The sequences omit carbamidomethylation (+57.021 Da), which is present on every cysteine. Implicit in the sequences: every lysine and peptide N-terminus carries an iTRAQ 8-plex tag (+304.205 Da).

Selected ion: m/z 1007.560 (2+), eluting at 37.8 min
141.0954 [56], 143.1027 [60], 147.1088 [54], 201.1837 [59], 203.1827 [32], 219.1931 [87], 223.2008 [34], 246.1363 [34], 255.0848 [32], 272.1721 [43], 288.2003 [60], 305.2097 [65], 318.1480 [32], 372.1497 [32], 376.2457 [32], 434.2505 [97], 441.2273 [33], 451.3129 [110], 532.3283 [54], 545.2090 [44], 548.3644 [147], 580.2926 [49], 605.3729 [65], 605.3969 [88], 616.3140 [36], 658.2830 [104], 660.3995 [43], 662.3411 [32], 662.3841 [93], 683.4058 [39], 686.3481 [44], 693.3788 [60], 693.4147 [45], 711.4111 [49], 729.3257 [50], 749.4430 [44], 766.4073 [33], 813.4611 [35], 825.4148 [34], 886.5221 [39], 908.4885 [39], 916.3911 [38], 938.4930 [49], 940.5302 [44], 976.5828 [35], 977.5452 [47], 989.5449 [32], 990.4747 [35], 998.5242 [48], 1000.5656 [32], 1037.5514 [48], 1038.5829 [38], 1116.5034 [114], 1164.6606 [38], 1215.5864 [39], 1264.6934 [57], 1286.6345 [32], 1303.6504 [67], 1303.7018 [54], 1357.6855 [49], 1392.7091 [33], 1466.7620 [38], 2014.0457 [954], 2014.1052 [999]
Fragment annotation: [(305.21, "intact tag"), (434.25, "b(1)"), (451.31, "y(1)"), (548.36, "y(2)"), (825.41, "b(4)"), (977.55, "y(7)"), (1264.69, "b(9)"), (1466.76, "b(11)"), (2014.11, "precursor")]
Top candidate: ELDYLVGAVSN[Deamidated]PK, 0.35; or ELDYLVGAVSNPK with an M+1 precursor, 0.15
The 1 Da shift has two readings: isotope or deamidation.
Observed mass: 2013.105 Da

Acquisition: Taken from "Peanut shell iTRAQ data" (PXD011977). The sample is from Arachis hypogaea. Sample details: run type: fraction series; material: shell; extract: high-pH reversed-phase peptide fraction; itraq channels: mixed treatment conditions. Proteins were proteolysed with trypsin. The data come from TripleTOF 5600.